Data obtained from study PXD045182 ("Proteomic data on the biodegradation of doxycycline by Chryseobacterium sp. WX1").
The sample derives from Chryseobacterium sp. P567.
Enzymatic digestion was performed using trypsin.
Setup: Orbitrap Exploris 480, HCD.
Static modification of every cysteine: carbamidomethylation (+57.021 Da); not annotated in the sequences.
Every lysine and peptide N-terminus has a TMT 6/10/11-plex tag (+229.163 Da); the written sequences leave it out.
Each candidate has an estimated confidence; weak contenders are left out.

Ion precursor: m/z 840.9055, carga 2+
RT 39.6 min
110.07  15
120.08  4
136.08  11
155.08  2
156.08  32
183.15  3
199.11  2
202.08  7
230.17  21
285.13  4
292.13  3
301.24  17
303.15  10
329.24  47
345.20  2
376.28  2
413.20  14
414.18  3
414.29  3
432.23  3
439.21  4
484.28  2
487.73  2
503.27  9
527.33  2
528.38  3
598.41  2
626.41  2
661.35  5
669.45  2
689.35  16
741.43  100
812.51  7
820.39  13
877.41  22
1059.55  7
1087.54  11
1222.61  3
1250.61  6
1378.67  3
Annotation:
156.08,y1
303.15,y2
345.20,b1
432.23,b2
503.27,b3
689.35,b4
820.39,b5
877.41,b6
1087.54,b8
1250.61,b9
1378.67,b10
285.13,y2-H2O
414.18,y3-NH3
661.35,a4
1059.55,a8
1222.61,a9
110.07,imm(H)
120.08,imm(F)
136.08,imm(Y)
230.17,intact tag
Sequences that fit:
- DSAWMGPLYQFH - near certain, 99%
Modified residues: only the fixed ones; Calculated mass: 1679.7969 Da; Cleavages seen: 10 of 11; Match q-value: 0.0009; Measured neutral mass: 1679.796 Da; Peptide ends: one end was not made by the enzyme; Residues the ladder does not order: P7-L8